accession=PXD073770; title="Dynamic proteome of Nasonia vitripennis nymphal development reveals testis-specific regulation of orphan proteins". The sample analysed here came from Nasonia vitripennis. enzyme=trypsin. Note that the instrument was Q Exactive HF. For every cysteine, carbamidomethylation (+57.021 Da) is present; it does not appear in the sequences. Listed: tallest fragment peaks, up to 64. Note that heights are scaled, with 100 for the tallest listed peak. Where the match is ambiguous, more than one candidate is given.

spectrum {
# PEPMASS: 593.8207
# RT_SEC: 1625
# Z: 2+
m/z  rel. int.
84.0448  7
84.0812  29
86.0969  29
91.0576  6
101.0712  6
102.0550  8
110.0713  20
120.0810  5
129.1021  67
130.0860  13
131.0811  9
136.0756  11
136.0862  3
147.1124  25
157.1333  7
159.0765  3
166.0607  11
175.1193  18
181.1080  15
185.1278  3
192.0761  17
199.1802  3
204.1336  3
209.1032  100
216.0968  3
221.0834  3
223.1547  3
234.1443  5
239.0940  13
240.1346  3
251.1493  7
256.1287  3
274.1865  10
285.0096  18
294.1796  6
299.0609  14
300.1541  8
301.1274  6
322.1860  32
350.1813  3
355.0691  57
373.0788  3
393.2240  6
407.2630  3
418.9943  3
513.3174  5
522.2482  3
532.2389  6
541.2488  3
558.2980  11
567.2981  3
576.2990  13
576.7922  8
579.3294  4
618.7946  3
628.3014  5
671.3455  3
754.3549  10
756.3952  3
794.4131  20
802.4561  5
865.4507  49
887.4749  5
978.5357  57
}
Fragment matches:
* 175.1193 = y_1+
* 579.3294 = y_4+
* 794.4131 = y_6+
* 865.4507 = y_7+
* 978.5357 = y_8+
* 558.2980 = y_9++
* 209.1032 = b_2+
* 322.1860 = b_3+
* 393.2240 = b_4+
* 754.3549 = b_7-NH3+
* 181.1080 = a_2+
* 131.0811 = int(AS-CO)
* 157.1333 = int(LA-CO)
* 159.0765 = int(AS)
* 185.1278 = int(LA)
* 216.0968 = int(SQ)
* 223.1547 = int(HL-CO)
* 251.1493 = int(HL)
* 84.0448 = Imm-Q-NH3
* 86.0969 = Imm-L/I
* 101.0712 = Imm-Q
* 110.0713 = Imm-H
* 136.0756 = Imm-Y
Suggested sequence: AHLASQYLQR
Match probability: 0.99
Runners-up: -
Molecular formula: C52H83N17O15; Calculated mass: 1185.6255 Da; Share of listed intensity explained: 51%; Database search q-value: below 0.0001; Observed mass: 1185.627 Da; Stretches of unproven order: S5-Q6, Y7-Q9